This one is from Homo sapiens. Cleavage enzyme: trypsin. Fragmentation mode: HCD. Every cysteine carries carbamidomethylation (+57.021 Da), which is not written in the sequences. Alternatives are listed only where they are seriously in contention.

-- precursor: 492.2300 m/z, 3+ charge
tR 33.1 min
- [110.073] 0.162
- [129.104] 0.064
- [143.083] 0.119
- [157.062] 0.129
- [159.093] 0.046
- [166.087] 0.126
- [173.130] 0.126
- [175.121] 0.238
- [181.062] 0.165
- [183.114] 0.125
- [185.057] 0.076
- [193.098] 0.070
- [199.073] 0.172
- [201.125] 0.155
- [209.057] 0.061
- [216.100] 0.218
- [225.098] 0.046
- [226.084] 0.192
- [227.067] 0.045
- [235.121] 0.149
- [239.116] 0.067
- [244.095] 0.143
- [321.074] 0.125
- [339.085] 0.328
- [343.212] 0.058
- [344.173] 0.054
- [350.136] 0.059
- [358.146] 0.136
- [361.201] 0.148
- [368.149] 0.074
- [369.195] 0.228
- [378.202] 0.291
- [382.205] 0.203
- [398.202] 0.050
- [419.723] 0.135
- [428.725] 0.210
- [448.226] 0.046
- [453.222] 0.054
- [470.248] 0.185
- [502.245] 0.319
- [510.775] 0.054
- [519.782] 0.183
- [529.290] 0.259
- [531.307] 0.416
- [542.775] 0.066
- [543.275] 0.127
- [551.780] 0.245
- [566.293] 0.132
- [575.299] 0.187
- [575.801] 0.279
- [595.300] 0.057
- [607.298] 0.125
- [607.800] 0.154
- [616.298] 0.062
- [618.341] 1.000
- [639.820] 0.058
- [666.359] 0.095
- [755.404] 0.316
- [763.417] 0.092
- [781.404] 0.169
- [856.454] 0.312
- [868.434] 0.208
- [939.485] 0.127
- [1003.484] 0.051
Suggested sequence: NEEVM[Oxidation]THSGLWR
Match probability: 0.90
Molecular formula: C62H95N19O21S
Theoretical neutral mass: 1473.6671 Da
Share of listed intensity explained: 58%
Cleavages seen: 9 of 11
Precursor neutral mass: 1473.668 Da
Order taken from the database: N1-E2, G9-L10
Fragment annotation:
- [110.073] 0.162 H immonium
- [129.104] 0.064 n/a
- [143.083] 0.119 n/a
- [157.062] 0.129 n/a
- [159.093] 0.046 W immonium
- [166.087] 0.126 n/a
- [173.130] 0.126 n/a
- [175.121] 0.238 y1+
- [181.062] 0.165 n/a
- [183.114] 0.125 n/a
- [185.057] 0.076 n/a
- [193.098] 0.070 n/a
- [199.073] 0.172 n/a
- [201.125] 0.155 n/a
- [209.057] 0.061 n/a
- [216.100] 0.218 a2+
- [225.098] 0.046 int. HS
- [226.084] 0.192 b2-H2O+
- [227.067] 0.045 b2-NH3+
- [235.121] 0.149 n/a
- [239.116] 0.067 int. TH
- [244.095] 0.143 b2+
- [321.074] 0.125 n/a
- [339.085] 0.328 n/a
- [343.212] 0.058 n/a
- [344.173] 0.054 y2-NH3+
- [350.136] 0.059 n/a
- [358.146] 0.136 n/a
- [361.201] 0.148 y2+
- [368.149] 0.074 n/a
- [369.195] 0.228 y6-H2O++
- [378.202] 0.291 y6++
- [382.205] 0.203 n/a
- [398.202] 0.050 n/a
- [419.723] 0.135 y7-H2O++
- [428.725] 0.210 y7++
- [448.226] 0.046 n/a
- [453.222] 0.054 n/a
- [470.248] 0.185 y8-CH4SO++
- [502.245] 0.319 y8++
- [510.775] 0.054 n/a
- [519.782] 0.183 y9-CH4SO++
- [529.290] 0.259 n/a
- [531.307] 0.416 y4+
- [542.775] 0.066 y9-H2O++
- [543.275] 0.127 y9-NH3++
- [551.780] 0.245 y9++
- [566.293] 0.132 n/a
- [575.299] 0.187 n/a
- [575.801] 0.279 n/a
- [595.300] 0.057 n/a
- [607.298] 0.125 y10-H2O++
- [607.800] 0.154 y10-H2O++ iso1
- [616.298] 0.062 y10++
- [618.341] 1.000 y5+
- [639.820] 0.058 n/a
- [666.359] 0.095 n/a
- [755.404] 0.316 y6+
- [763.417] 0.092 n/a
- [781.404] 0.169 n/a
- [856.454] 0.312 y7+
- [868.434] 0.208 n/a
- [939.485] 0.127 y8-CH4SO+
- [1003.484] 0.051 y8+